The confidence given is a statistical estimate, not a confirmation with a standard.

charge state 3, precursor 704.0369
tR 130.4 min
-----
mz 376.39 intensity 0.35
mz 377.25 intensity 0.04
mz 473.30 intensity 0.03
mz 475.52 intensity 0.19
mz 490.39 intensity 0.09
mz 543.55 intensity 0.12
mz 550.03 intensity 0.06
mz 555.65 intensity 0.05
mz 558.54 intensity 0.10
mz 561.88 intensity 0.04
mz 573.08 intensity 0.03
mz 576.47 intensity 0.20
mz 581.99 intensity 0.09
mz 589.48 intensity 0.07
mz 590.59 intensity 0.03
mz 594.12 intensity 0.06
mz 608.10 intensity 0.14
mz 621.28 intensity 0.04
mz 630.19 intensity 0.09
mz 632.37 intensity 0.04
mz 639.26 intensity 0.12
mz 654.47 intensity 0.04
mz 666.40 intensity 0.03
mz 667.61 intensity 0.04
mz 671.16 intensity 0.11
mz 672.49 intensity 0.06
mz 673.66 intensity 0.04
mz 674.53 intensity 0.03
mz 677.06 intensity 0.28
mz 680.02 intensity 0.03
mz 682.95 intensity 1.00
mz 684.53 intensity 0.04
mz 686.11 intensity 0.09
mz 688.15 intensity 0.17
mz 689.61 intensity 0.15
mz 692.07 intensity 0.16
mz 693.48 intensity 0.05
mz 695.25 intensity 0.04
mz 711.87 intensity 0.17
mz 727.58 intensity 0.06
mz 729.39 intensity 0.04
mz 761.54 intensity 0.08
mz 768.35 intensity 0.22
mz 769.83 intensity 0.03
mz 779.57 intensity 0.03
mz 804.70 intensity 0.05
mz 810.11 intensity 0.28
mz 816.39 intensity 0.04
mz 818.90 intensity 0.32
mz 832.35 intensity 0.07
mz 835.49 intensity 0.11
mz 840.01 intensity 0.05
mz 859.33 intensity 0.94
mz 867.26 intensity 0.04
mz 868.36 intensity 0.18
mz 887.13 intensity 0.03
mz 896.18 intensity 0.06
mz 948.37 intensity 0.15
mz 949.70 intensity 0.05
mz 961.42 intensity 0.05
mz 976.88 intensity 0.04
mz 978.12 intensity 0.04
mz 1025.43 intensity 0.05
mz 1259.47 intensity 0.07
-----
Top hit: [TMT6plex]-VVMEFLHEC[Carbamidomethyl]M[Oxidation]VNK[TMT6plex] (0.99)
Modifications: a TMT 6/10/11-plex tag on the N-terminus, carbamidomethylation on C9, oxidation on M10 and a TMT 6/10/11-plex tag on K13
Formula: C87[13C]8H154N20[15N]2O25S3
Calculated mass: 2109.0827 Da
Explained intensity: 37%
Cleavages seen: 9 of 12
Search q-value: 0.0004
Protein's organism: Homo sapiens
Measured neutral mass: 2109.089 Da
Stretches of unproven order: V1-E4
Ions assigned: [(376.39, "y1"), (377.25, "y1 M+1"), (473.30, "y2-NH3"), (490.39, "y2"), (543.55, "b7(2+)"), (581.99, "y7(2+)"), (589.48, "y3"), (590.59, "y3 M+1"), (608.10, "b8(2+)"), (688.15, "b9(2+)"), (711.87, "y9(2+)"), (761.54, "b10(2+)"), (835.49, "b5"), (859.33, "b12-H2O(2+) or b12-NH3(2+)"), (868.36, "b12(2+)"), (948.37, "b6"), (1025.43, "y6")]

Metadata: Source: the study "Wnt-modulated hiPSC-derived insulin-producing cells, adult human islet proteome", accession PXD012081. The sample was prepared from Homo sapiens. The protease here was trypsin. Acquisition: CID on Orbitrap Fusion. Expect fragment mass errors of up to 0.5 m/z.